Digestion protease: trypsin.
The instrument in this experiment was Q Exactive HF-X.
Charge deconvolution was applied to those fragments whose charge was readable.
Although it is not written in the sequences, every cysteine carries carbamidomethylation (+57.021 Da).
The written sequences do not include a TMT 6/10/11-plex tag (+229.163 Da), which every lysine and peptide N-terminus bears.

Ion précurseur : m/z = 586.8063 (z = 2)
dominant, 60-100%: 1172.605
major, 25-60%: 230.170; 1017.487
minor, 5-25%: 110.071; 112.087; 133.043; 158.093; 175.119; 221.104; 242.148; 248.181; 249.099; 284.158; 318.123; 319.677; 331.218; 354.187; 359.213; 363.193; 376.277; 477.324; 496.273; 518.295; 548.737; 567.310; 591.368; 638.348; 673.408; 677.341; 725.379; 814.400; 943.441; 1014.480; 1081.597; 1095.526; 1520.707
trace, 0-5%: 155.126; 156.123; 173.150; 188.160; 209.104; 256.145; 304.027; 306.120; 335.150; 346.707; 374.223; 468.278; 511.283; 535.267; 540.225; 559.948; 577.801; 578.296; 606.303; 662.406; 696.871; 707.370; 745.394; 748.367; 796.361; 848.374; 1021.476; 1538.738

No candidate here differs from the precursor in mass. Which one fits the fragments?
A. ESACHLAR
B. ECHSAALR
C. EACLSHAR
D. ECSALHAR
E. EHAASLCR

E; EHAASLCR.

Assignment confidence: 0.99
Ions assigned:
110.07 → Imm-H
112.09 → Imm-R-NH3
133.04 → Imm-C(cam)
158.09 → y1-NH3
175.12 → y1
230.17 → intact tag
318.12 → y2-NH3
319.68 → b4(2+)
331.22 → a1
335.15 → y2
354.19 → b5-H2O(2+)
359.21 → b1
363.19 → b5(2+)
468.28 → a2
496.27 → b2
535.27 → y4
567.31 → b3
577.80 → precursor-H2O(2+)
578.30 → precursor-NH3(2+)
606.30 → y5
638.35 → b4
677.34 → y6
707.37 → b5-H2O
725.38 → b5
814.40 → y7
1172.61 → precursor